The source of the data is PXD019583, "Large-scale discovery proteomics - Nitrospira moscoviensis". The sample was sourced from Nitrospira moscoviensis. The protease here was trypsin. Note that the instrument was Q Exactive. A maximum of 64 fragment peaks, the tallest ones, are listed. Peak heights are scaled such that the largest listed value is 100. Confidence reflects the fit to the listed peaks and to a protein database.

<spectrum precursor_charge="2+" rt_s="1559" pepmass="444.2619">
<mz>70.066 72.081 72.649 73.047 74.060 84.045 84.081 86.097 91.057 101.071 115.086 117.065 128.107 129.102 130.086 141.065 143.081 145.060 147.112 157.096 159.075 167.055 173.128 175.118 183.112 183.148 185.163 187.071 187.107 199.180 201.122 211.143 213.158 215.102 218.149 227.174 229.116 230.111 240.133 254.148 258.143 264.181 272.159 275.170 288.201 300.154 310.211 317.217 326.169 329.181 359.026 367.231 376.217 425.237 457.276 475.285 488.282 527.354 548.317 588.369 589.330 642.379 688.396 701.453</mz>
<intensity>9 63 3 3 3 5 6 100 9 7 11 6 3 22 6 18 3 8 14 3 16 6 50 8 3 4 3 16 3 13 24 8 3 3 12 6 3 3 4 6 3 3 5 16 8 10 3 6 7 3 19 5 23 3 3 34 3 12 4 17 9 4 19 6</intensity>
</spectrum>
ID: ADLIVTGAK 99%
Modifications: none
Chemical formula: C39H70N10O13
Calculated mass: 886.5124 Da
Explained intensity: 60%
Bond coverage: 7 of 8
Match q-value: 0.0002
Species: Nitrospira moscoviensis
Peaks accounted for: 147.11 -> y1; 218.15 -> y2; 275.17 -> y3; 376.22 -> y4; 475.29 -> y5; 588.37 -> y6; 701.45 -> y7; 187.07 -> b2; 300.15 -> b3; 129.10 -> y1-H2O; 130.09 -> y1-NH3; 201.12 -> y2-NH3; 258.14 -> y3-NH3; 457.28 -> y5-H2O; 159.08 -> a2; 272.16 -> a3; 185.16 -> internal IV-CO; 199.18 -> internal LI-CO; 213.16 -> internal IV; 227.17 -> internal LI; 229.12 -> internal DL; 230.11 -> internal TGA; 329.18 -> internal VTGA; 72.08 -> immonium V; 74.06 -> immonium T; 84.08 -> immonium K-NH3; 86.10 -> immonium L/I